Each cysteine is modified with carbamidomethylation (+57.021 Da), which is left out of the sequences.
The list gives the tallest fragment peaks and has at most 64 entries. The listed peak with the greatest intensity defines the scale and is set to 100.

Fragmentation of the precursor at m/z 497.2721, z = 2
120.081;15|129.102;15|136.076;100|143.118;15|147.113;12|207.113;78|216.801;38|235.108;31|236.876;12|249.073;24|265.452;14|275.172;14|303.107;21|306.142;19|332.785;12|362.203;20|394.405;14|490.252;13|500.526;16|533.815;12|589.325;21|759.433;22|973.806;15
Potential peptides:
  AYAVVQSGAK, 0.99
Modified residues: none | Elemental formula: C44H72N12O14 | Precursor mass error: +0.6 ppm | Share of listed intensity explained: 62% | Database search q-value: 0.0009 | Protein's organism: Aspergillus fumigatus | Neutral mass: 992.530 Da
Fragment assignments: y1-H2O at 129.102; immonium Y at 136.076; y1 at 147.113; a2 at 207.113; b2 at 235.108; y3 at 275.172; b3 at 306.142; y4 at 362.203; y5 at 490.252; y6 at 589.325; y8 at 759.433

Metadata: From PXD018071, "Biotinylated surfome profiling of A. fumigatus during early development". Derived from Aspergillus fumigatus CEA10. Surface proteins of Aspergillus fumigatus were labelled with Sulfo-NHS-LC-Biotin at several developmental stages (dormant conidia, swollen conidia, germlings, hyphae). Biotinylated samples were compared with non-biotinylated controls, and PBS and SDS extracts were analysed separately. Recorded for this sample: strain: CEA10; extract: SDS buffer extract. Enzyme: trypsin. The instrument in this experiment was Q Exactive HF.